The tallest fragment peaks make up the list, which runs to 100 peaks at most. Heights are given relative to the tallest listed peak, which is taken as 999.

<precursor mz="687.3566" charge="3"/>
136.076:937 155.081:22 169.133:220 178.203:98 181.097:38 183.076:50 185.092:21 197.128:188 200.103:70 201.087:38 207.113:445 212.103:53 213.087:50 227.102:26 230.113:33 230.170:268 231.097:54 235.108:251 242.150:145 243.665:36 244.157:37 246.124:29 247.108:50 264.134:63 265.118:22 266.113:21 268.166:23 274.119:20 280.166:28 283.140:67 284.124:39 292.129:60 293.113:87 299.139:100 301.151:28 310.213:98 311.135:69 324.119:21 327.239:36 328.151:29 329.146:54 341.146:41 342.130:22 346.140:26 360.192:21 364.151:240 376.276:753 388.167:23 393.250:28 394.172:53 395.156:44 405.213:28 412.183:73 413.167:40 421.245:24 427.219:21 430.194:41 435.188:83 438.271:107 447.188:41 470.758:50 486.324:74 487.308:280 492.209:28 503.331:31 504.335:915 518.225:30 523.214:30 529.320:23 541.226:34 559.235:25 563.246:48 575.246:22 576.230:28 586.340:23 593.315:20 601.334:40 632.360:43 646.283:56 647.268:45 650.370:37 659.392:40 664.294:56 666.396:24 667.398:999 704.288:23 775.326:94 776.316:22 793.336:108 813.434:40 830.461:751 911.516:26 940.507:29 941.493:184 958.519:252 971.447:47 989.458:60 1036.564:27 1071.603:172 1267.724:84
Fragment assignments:
376.28,y1
504.34,y2
667.40,y3
830.46,y4
958.52,y5
1071.60,y6
1267.72,y8
813.43,y11^2
235.11,b2
364.15,b3
435.19,b4
563.25,b5
664.29,b6
793.34,b7
989.46,b9
486.32,y2-18
487.31,y2-17
244.16,y2-17^2
650.37,y3-17
941.49,y5-17
346.14,b3-18
646.28,b6-18
647.27,b6-17
775.33,b7-18
776.32,b7-17
971.45,b9-18
207.11,a2
169.13,PV-28 internal
183.08,EA-18 internal
197.13,PV internal
200.10,AQ internal
201.09,EA internal
212.10,QT-18 internal
213.09,TE-18 internal
227.10,EP internal
230.11,QT internal
231.10,TE internal
242.15,LQ internal
264.13,QY-28 internal
265.12,YE-28 internal
283.14,AQT-18 internal
292.13,QY internal
293.11,YE internal
301.15,AQT internal
310.21,PVL internal
311.14,EAQ-18 internal
328.15,TEP internal
329.15,EAQ internal
405.21,LQY internal
427.22,TEPV internal
430.19,EAQT internal
438.27,PVLQ internal
492.21,YEAQ internal
601.33,PVLQY internal
136.08,imm. Y
230.17,cleaved tag
Peptide call: AYEAQTEPVLQYYQK(+229.16) (very strong, 99%)
PTMs: a TMT 6/10/11-plex tag on K15
Formula: C92[13C]4H143N20[15N]O29
Monoisotopic mass: 2059.0465 Da
Precursor mass error: +0.7 ppm
Taxon: Mus musculus
Precursor neutral mass: 2059.048 Da
Order not shown by the fragments: A1-Y2, P8-V9

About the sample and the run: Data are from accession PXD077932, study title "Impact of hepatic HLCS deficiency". Origin (species): Mus musculus. Sample conditions: run type: fraction series; material: liver; genotype: Hlcs floxed; time: 24 h fasted; tmt mix: eGFP-injected control and iCre-injected Hlcs liver knockout; fraction: 18. Protein digestion was performed with trypsin. The instrument in this experiment was Orbitrap Fusion Lumos; ions were fragmented by HCD.